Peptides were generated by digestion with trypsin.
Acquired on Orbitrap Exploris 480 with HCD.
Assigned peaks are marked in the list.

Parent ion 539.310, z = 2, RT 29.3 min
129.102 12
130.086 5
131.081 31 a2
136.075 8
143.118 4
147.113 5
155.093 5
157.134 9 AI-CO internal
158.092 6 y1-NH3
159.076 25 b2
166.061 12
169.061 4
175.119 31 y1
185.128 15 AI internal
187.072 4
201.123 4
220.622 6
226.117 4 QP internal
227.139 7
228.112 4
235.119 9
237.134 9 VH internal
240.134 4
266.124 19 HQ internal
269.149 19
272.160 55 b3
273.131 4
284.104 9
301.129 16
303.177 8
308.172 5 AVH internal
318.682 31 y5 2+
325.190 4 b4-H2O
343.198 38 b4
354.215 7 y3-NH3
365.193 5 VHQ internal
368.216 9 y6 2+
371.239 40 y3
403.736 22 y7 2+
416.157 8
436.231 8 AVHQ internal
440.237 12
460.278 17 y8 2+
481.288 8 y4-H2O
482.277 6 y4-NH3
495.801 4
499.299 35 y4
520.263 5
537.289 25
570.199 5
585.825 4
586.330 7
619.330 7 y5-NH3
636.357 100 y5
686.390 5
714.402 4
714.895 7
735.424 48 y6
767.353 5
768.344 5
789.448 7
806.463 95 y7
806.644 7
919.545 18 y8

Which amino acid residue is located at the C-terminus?
That is arginine (R).

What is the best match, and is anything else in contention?
SAIAVHQPVR
P(correct): 99%